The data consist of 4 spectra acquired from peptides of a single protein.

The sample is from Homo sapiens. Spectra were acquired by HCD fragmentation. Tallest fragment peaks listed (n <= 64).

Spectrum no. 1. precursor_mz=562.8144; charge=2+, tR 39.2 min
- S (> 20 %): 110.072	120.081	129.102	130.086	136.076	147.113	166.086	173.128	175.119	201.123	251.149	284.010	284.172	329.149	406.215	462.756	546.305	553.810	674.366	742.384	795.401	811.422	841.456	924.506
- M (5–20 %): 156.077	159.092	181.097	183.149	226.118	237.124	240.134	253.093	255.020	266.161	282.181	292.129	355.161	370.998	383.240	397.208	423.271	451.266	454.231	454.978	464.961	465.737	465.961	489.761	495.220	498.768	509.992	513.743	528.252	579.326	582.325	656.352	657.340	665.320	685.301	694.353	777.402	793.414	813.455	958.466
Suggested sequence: SLLHQYVHK
Confidence: near certain, 99%
Assignments:
136.08: imm. Y
110.07: imm. H
129.10: y(1)-H2O
201.12: b(2)
173.13: a(2)
811.42: y(6)
406.22: y(6)++
147.11: y(1)
841.46: b(7)
284.17: y(2)
674.37: y(5)
462.76: y(7)++
130.09: y(1)-NH3
924.51: y(7)
742.38: b(6)
553.81: parent-H2O++
251.15: LH internal
546.31: y(4)
266.16: y(2)-H2O
579.33: b(5)
657.34: y(5)-NH3
489.76: b(8)++
451.27: b(4)
383.24: y(3)
292.13: QY internal
423.27: a(4)

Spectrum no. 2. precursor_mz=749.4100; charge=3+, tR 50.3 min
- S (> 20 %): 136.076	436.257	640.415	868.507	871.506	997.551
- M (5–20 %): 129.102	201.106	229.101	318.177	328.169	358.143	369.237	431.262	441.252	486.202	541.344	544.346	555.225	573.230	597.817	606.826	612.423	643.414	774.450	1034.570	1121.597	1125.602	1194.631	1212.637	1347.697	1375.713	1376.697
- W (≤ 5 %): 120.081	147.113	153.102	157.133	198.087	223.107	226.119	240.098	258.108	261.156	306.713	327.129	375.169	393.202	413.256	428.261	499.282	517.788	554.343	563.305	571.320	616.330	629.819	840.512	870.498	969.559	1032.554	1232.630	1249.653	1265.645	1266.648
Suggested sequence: VLAKIVPM[Oxidation]EQSYPMVLLGNK
Confidence: very likely, 90%
Assignments:
871.51: y(8)
136.08: imm. Y
436.26: y(8)++
229.10: PM internal
431.26: y(4)
1121.60: y(10)
544.35: y(5)
1034.57: y(9)
318.18: y(3)
201.11: PM-CO internal
643.41: y(6)
328.17: PMV internal
774.45: y(7)
441.25: PMVL internal
129.10: y(1)-H2O
240.10: EQ-H2O internal
147.11: y(1)
517.79: y(9)++
1249.65: y(11)
261.16: y(2)
1232.63: y(11)-NH3
616.33: y(11)-H2O++
258.11: EQ internal

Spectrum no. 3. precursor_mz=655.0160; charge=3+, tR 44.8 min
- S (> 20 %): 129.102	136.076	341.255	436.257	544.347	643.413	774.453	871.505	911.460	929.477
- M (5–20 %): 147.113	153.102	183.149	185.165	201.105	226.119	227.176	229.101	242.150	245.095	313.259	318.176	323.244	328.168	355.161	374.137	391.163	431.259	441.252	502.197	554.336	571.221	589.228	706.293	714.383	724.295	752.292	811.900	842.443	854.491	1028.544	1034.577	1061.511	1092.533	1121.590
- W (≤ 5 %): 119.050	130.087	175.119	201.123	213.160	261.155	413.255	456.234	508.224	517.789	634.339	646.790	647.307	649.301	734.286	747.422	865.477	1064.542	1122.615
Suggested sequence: KIVPM[Oxidation]EQSYPMVLLGNK
Confidence: near certain, 99%
Assignments:
871.51: y(8)
136.08: imm. Y
341.26: b(3)
436.26: y(8)++
129.10: y(1)-H2O
544.35: y(5)
643.41: y(6)
929.48: b(8)
774.45: y(7)
911.46: b(8)-H2O
431.26: y(4)
318.18: y(3)
502.20: PM[Oxidation]EQ internal
229.10: PM internal
328.17: PMV internal
1092.53: b(9)
245.10: PM[Oxidation] internal
441.25: PMVL internal
374.14: PM[Oxidation]E internal
201.11: PM-CO internal
589.23: PM[Oxidation]EQS internal
323.24: b(3)-H2O
1121.59: y(10)
313.26: a(3)
752.29: PM[Oxidation]EQSY internal
811.90: y(14)++
147.11: y(1)
1034.58: y(9)
554.34: PMVLL internal
185.17: IV-CO internal
842.44: b(7)
1028.54: b(9)-CH4SO
714.38: b(6)
227.18: LL internal
456.23: b(8)-H2O++
130.09: y(1)-NH3
865.48: b(8)-CH4SO
261.16: y(2)
213.16: IV internal
517.79: y(9)++
1064.54: a(9)

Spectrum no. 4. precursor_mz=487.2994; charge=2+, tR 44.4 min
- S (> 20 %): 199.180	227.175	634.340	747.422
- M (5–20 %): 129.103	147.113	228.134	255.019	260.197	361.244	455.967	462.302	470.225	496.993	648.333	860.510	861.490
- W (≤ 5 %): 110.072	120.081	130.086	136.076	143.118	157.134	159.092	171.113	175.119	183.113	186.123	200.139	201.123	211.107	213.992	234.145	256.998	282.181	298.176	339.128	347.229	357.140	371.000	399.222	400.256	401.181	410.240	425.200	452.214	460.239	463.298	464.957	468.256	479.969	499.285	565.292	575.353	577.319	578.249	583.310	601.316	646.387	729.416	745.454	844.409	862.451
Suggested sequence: IILGDTTLK
Confidence: near certain, 99%
Assignments:
747.42: y(7)
199.18: a(2)
227.18: b(2)
634.34: y(6)
860.51: y(8)
129.10: y(1)-H2O
147.11: y(1)
361.24: y(3)
260.20: y(2)
729.42: y(7)-H2O
130.09: y(1)-NH3
399.22: ILGD internal
171.11: LG internal
577.32: y(5)
143.12: LG-CO internal

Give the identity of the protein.
Ras-related protein Rab-7b (RAB7B, Q96AH8).

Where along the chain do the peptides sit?
SLLHQYVHK (23-31), IILGDTTLK (50-58), VLAKIVPMEQSYPMVLLGNK (106-125), KIVPMEQSYPMVLLGNK (109-125).

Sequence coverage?
They cover 19% of the protein, 38 of its 199 residues.